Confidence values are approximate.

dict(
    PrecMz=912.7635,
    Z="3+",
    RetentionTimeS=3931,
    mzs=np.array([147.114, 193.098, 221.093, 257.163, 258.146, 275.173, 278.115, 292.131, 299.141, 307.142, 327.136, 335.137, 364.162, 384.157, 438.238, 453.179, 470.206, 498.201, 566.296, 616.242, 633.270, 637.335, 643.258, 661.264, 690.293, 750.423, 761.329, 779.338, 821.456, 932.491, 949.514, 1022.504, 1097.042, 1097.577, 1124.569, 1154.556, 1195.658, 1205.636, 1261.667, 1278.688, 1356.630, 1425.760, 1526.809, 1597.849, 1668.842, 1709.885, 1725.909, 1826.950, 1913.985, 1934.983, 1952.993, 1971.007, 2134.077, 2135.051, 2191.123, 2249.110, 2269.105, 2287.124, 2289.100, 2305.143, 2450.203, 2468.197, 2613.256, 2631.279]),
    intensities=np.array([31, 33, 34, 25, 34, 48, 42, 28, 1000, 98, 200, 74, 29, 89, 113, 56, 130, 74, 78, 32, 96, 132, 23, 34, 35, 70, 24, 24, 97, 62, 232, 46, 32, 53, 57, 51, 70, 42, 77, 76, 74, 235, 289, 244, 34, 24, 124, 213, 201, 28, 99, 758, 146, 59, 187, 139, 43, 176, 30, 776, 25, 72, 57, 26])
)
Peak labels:
147.114 y(1)
275.173 y(2)
438.238 y(3)
566.296 y(4)
637.335 y(5)
750.423 y(6)
821.456 y(7)
949.514 y(8)
1195.658 y(10)
327.136 b(2)
384.157 b(3)
498.201 b(5)
661.264 b(6)
257.163 y(2)-18
258.146 y(2)-17
932.491 y(8)-17
1913.985 y(16)-18
643.258 b(6)-18
299.141 a(2)
470.206 a(5)
633.270 a(6)
278.115 YGG internal
335.137 YGGG internal
Peptide matches:
#1 YYGGGYGSTQATFM[Carbamidomethyl]VFQALAQYQK [35%]
#2 something unlisted [65%]

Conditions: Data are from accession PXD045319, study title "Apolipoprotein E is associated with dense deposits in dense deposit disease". The sample was obtained from Homo sapiens. The sample: material: laser-microdissected glomeruli (FFPE kidney biopsy); clinical group: dense deposit disease. Cleaved with trypsin.